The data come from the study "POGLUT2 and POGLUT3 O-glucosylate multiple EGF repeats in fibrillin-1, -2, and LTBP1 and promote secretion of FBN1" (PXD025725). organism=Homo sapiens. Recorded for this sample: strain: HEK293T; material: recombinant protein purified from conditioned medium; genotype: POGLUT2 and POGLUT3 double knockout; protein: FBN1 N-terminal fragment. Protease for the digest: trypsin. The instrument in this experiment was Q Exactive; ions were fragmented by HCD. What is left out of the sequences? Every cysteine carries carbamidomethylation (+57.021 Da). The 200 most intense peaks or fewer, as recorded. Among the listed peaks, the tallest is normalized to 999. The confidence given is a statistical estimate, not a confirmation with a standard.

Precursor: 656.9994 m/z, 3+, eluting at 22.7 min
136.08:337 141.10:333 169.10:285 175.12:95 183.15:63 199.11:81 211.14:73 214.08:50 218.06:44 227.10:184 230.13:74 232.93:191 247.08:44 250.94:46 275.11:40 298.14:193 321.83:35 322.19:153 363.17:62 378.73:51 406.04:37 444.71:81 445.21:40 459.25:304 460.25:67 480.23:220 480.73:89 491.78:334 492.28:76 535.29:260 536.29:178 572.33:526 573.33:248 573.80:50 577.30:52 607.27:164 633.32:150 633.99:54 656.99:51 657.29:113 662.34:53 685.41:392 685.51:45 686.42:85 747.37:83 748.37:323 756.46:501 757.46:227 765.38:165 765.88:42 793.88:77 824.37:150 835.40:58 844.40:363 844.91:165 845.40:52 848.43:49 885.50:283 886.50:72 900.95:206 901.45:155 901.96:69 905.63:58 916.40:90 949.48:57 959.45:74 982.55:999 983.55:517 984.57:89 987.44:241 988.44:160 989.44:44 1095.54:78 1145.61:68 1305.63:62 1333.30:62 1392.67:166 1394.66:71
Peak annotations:
mz,ion
982.55,y8
572.33,y4
983.55,y8 13C
756.46,y6
685.41,y5
844.40,y14++
136.08,imm Y
491.78,y8++
141.10,a2
459.25,y3
169.10,b2
885.50,y7
573.33,y4 13C
987.44,b9
757.46,y6 13C
900.95,y15++
298.14,int. PEA
227.10,int. PE
1392.67,y11
765.38,y12++
844.91,y14++ 13C
607.27,b11++
901.45,y15++ 13C
322.19,y2
633.32,y16+++
824.37,b8
175.12,y1
984.57,y8 13C2
686.42,y5 13C
199.11,int. PE-CO
793.88,y13++
492.28,y8++ 13C
230.13,y3++
959.45,a9
211.14,int. PL
886.50,y7 13C
1145.61,y9
460.25,y3 13C
183.15,int. PL-CO
1305.63,y10
835.40,y14-H2O++
949.48,y16++
577.30,b6
656.99,precursor+++
378.73,y6++
765.88,y12++ 13C
What it could be:
  APLTGHSCYPEALLHFR	secure, 99%
Formula: C89H133N25O24S
Calculated monoisotopic mass: 1967.9676 Da
Intensity explained: 76%
Bonds covered: 16 of 16
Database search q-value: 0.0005
Source protein: Legumain (LGMN, Q99538)
Protein positions: 371-387
Species: Homo sapiens
Measured neutral mass: 1967.976 Da
Stretches of unproven order: none